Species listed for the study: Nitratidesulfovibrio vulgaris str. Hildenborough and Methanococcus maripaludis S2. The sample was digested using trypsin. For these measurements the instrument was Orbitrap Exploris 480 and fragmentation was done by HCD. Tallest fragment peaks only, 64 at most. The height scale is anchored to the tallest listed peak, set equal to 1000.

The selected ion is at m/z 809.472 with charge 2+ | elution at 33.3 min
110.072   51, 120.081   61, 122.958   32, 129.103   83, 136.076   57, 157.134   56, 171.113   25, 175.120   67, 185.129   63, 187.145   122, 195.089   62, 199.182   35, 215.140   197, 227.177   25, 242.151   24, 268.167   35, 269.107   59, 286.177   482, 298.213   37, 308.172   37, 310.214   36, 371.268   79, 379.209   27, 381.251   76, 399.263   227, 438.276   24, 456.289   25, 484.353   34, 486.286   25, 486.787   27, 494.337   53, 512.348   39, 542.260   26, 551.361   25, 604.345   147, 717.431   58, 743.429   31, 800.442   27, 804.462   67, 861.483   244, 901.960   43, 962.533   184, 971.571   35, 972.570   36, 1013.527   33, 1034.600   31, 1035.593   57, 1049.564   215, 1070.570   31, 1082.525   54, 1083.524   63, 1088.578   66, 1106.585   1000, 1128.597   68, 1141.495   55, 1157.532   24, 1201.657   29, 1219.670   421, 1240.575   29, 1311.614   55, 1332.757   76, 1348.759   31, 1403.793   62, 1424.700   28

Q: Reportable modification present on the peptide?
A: None.

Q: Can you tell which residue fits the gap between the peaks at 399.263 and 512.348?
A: The step is 113.085; leucine or isoleucine (L/I) has residue mass 113.084 and matches it.

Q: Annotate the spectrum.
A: 175.120: y1+ | 604.345: y6+ | 717.431: y7+ | 804.462: y8+ | 861.483: y9+ | 962.533: y10+ | 1049.564: y11+ | 1106.585: y12+ | 1219.670: y13+ | 1332.757: y14+ | 1403.793: y15+ | 215.140: b2+ | 286.177: b3+ | 399.263: b4+ | 512.348: b5+ | 1088.578: y12-H2O+ | 1201.657: y13-H2O+ | 268.167: b3-H2O+ | 381.251: b4-H2O+ | 494.337: b5-H2O+ | 551.361: b6-H2O+ | 187.145: a2+ | 371.268: a4+ | 484.353: a5+ | 157.134: internal LA-CO | 171.113: internal LG | 185.129: internal LA | 199.182: internal LL-CO | 227.177: internal LL | 298.213: internal LAL

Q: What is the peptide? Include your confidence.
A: TLALLGSTGSIGTSALR, high

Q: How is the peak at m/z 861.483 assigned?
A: m/z 861.483 is labelled y9+, which refers to the last 9 residues (GSIGTSALR), charge 1+.

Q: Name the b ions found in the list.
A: b2, b3, b4 and b5.